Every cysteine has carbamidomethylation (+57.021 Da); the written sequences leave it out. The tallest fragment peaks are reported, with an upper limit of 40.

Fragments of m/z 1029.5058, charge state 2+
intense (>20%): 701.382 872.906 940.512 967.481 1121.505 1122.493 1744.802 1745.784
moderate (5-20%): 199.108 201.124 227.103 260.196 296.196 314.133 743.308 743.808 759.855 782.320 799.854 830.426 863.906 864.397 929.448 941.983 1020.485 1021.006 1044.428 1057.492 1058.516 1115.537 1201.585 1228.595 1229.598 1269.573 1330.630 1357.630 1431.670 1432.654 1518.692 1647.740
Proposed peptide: LSLPESTESFHEPSQELK - confident, 99%
Theoretical neutral mass: 2056.9953 Da | Error: +0.8 ppm | Matched intensity: 60% | Protein match: Zinc finger protein 106 (ZNF106, Q9H2Y7) | Residues: 1248-1265 | Order taken from the database: L1-S2, S9-F10, P13-E16, L17-K18
Fragment assignments: [(199.108, "internal PE-CO"), (201.124, "b2"), (227.103, "internal PE"), (260.196, "y2"), (296.196, "b3-H2O"), (314.133, "internal PES"), (701.382, "y6"), (759.855, "y13²⁺"), (830.426, "y7"), (863.906, "y15-H2O²⁺"), (864.397, "y15-NH3²⁺"), (872.906, "y15²⁺"), (929.448, "y16²⁺"), (967.481, "y8"), (1201.585, "y10"), (1228.595, "b11"), (1229.598, "b11 isotope"), (1330.630, "y11"), (1357.630, "b12"), (1431.670, "y12"), (1518.692, "y13"), (1647.740, "y14"), (1744.802, "y15")]

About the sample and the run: Biological source: Homo sapiens. Sample details: method: label-free. The sample was digested using trypsin. Precursor fragmentation: HCD.